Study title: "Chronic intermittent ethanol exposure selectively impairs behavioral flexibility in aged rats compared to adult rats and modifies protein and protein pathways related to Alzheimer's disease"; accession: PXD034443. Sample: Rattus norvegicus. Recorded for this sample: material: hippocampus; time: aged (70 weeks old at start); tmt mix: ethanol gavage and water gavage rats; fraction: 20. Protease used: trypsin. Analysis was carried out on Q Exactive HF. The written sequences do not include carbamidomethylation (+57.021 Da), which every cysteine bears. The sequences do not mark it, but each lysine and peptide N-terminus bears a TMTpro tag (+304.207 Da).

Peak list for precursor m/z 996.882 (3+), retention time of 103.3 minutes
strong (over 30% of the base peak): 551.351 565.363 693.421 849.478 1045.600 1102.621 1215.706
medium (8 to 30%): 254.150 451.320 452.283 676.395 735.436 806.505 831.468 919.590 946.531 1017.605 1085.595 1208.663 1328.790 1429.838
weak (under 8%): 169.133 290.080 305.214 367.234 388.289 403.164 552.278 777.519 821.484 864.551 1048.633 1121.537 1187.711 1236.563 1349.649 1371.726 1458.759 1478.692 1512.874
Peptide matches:
1. FVPSNPVGILTTSYCELLQNK [almost certain]
Calculated mass: 2987.6287 Da
Backbone bonds with an ion: 19 of 20
Source protein: Protein phosphatase (Pptc7, A6J1A7)
Position in protein: 113-133
Taxon: Rattus norvegicus
Precursor neutral mass: 2987.624 Da
Order not shown by the fragments: P3-S4
Fragment matches: 451.320 y1, 565.363 y2, 693.421 y3, 806.505 y4, 919.590 y5, 1048.633 y6, 1208.663 y7, 1371.726 y8, 1458.759 y9, 452.283 b1, 551.351 b2, 735.436 b4, 849.478 b5, 946.531 b6, 1045.600 b7, 1102.621 b8, 1215.706 b9, 1328.790 b10, 1429.838 b11, 676.395 y3-NH3, 831.468 b5-H2O, 1085.595 b8-NH3, 1512.874 b12-H2O, 821.484 a5, 1017.605 a7, 1187.711 a9, 254.150 internal PVG, 290.080 internal CE, 367.234 internal PVGI, 403.164 internal CEL, 552.278 internal PSNPVG, 305.214 whole tag